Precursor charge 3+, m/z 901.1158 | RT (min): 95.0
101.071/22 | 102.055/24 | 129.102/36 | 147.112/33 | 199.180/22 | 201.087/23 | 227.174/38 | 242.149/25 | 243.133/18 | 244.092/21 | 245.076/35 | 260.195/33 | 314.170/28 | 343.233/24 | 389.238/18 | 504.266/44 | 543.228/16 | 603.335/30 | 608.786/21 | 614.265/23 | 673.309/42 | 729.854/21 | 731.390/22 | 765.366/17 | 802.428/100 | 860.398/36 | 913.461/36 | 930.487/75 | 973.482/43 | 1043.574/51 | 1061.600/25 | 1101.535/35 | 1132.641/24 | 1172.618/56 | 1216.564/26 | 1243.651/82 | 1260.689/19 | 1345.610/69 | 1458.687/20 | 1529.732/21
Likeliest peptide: KLDGETTDLQDQ(+0.98)IAELQAQVDELK
Reliability: firm
Could also be: none close
PTMs: deamidation on Q12
Formula: C114H189N29O46
Monoisotopic mass: 2700.3342 Da
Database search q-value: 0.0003
Protein match: Myosin-10 (Myh10, Q61879)
Organism: Mus musculus
Residues the ladder does not order: K1-D8
What each peak is: y7 = 802.43 | y11 = 1243.65 | y8 = 930.49 | b12 = 1345.61 | y10 = 1172.62 | y9 = 1043.57 | y4 = 504.27 | b9 = 973.48 | b12²⁺ = 673.31 | y1-H2O = 129.10 | y8-NH3 = 913.46 | b8 = 860.40 | int. DQ(+0.98) = 245.08 | b10 = 1101.54 | y2 = 260.20 | y1 = 147.11 | y5 = 603.34 | int. Q(+0.98)IA = 314.17 | b11 = 1216.56 | int. LQ = 242.15 | E immonium = 102.06 | int. AE = 201.09 | y6 = 731.39 | Q immonium = 101.07 | int. QD = 244.09 | b11²⁺ = 608.79 | b13²⁺ = 729.85 | b14 = 1529.73 | b13 = 1458.69 | int. Q(+0.98)I = 243.13 | y3 = 389.24 | b14²⁺ = 765.37

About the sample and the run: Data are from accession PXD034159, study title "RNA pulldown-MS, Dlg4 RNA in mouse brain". Source organism: Mus musculus. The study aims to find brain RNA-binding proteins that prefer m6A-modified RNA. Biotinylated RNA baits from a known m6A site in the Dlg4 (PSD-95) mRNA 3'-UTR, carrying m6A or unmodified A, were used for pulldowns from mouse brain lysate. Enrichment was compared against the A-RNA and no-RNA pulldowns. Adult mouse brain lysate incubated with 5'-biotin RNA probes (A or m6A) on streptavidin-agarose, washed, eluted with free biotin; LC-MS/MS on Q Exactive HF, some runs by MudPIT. Proteolysis was carried out with trypsin. Recorded on Q Exactive HF.